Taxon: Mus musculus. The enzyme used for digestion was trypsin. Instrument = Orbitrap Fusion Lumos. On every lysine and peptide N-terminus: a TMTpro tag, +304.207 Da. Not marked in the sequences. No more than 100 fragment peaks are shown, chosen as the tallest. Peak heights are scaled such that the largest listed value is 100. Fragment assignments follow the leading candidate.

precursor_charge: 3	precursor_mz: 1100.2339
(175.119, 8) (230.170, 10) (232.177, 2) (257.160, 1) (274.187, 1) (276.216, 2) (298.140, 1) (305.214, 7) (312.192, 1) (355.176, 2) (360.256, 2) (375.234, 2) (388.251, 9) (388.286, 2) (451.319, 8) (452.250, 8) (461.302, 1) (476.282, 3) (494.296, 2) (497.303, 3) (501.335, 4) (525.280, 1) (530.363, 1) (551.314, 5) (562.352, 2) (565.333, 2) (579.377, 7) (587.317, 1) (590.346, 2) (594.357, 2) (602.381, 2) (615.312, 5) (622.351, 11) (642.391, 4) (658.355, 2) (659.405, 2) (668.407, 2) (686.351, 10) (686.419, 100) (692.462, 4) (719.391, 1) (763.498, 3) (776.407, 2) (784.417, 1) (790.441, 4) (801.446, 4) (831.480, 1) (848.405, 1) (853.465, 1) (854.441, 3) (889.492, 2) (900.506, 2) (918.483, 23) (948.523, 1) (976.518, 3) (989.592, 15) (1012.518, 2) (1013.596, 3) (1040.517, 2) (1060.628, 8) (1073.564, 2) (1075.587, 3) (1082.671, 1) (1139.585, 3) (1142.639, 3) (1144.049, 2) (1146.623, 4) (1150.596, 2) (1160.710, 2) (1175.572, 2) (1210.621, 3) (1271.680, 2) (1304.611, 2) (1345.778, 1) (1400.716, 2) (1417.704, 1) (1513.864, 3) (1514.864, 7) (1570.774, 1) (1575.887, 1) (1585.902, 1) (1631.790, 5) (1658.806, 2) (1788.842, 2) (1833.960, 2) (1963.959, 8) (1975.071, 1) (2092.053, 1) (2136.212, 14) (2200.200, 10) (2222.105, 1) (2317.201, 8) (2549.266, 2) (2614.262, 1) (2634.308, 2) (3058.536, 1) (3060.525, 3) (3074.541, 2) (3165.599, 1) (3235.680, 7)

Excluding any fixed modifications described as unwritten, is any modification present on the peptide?
Yes: oxidation on M1.

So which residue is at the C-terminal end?
Arginine [R].

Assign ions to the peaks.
{"175.119": "y1+ +R", "274.187": "y2+ +V", "375.234": "y3+ +T", "476.282": "y4+ +T", "686.419": "y6+ +PL", "801.446": "y7+ +D", "900.506": "y8+ +V", "1013.596": "y9+ +L", "1142.639": "y10+ +E", "1271.680": "y11+ +E", "1400.716": "y12+ +E", "1658.806": "y14+ +EE", "2317.201": "y17+ +PKE", "452.250": "b1+ +M(ox)", "565.333": "b2+ +L", "257.160": "y2-NH3+", "668.407": "y6-H2O+", "784.417": "y7-NH3+", "1150.596": "y17-NH3++", "501.335": "b2-CH4SO+", "602.381": "b3-CH4SO+", "659.405": "b4-CH4SO+", "918.483": "b7-CH4SO+", "2222.105": "b15-CH4SO+", "2549.266": "b18-CH4SO+", "312.192": "internal-PLT", "305.214": "intact tag"}

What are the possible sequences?
M(ox)LTGSGDPKEEEEEELVDPLTTVR - almost certain, 99%